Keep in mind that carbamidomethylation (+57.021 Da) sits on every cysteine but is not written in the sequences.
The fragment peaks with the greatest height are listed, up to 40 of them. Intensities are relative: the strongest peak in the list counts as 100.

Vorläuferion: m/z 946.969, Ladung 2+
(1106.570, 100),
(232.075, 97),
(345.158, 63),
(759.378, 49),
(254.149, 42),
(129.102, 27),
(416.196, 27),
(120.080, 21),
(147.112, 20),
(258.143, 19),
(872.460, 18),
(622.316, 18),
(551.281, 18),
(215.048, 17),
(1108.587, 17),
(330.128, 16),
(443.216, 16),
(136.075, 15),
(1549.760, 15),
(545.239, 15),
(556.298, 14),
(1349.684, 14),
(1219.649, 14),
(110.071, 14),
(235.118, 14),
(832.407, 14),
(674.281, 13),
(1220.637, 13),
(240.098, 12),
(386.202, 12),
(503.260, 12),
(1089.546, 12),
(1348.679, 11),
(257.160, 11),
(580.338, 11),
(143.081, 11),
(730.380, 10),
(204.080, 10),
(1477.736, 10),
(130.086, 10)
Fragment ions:
ion	m/z
imm(H)	110.071
imm(F)	120.080
y1-H2O	129.102
y1-NH3	130.086
y1	147.112
a2	204.080
b2	232.075
PH internal	235.118
y2-H2O	257.160
y2-NH3	258.143
AEE internal	330.128
b3	345.158
y3-H2O	386.202
b4	416.196
b5	545.239
y4	551.281
PHIHA internal	556.298
y5	622.316
b6	674.281
y6	759.378
y7	872.460
y9-NH3	1089.546
y9	1106.570
y10	1219.649
y11	1348.679
y11+i	1349.684
y12	1477.736
Putative peptide: ACLAEELPHIHAFEQK (99%)
Modified residues: only the fixed ones
Calculated monoisotopic mass: 1891.9251 Da
Matched intensity: 77%
Cleavages seen: 11 of 15
Protein match: BolA-like protein 2 (BOLA2, Q9H3K6)
Position in protein: 58-73
Organism: Homo sapiens
Neutral mass: 1891.923 Da
Residues whose order the peaks leave open: A1-C2, P8-H9, F13-Q15

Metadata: The sample under study is from Homo sapiens. Experimental condition: run type: fraction series; strain: HCCLM3; material: cells; health: hepatocellular carcinoma; method: Q Exactive, data-dependent LC-MS/MS. The fragmentation method was HCD.